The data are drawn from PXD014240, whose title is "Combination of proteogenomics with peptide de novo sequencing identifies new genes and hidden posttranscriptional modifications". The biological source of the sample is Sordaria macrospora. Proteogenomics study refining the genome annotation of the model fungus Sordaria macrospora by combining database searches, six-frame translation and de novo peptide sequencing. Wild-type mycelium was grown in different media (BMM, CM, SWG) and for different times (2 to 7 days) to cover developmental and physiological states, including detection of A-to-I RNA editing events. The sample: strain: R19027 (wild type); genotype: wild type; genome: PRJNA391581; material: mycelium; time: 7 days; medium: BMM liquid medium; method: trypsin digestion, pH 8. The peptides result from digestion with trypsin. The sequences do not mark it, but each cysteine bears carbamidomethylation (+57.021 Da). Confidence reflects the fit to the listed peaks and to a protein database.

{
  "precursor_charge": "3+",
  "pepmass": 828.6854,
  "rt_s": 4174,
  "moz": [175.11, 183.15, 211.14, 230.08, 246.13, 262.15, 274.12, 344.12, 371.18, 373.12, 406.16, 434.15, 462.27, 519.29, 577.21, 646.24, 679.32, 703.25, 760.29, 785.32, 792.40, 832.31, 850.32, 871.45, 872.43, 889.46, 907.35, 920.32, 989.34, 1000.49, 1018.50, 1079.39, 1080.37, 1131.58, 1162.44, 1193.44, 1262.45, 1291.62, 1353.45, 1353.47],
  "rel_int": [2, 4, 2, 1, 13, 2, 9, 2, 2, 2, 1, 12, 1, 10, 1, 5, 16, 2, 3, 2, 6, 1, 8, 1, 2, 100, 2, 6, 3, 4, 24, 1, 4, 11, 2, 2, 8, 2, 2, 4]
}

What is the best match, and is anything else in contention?
CICPDGFGGDNCLEPLCGSLSR (prob. 0.99)

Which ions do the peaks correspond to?
y8 at 889.46; y9 at 1018.50; y6 at 679.32; a2 at 246.13; b3 at 434.15; y10 at 1131.58; y5 at 519.29; b2 at 274.12; b7 at 850.32; y7 at 792.40; int PL-CO at 183.15; y9-H2O at 1000.49; b12 at 1353.47; b8 at 907.35; b6 at 703.25; y11 at 1291.62; int PL at 211.14; int GGDN at 344.12; b11 at 1193.44; y2 at 262.15; y8-NH3 at 872.43; int ICP at 371.18; int CPD at 373.12; b7-H2O at 832.31; y4 at 462.27; a3 at 406.16; int DN at 230.08; y8-H2O at 871.45; b10 at 1079.39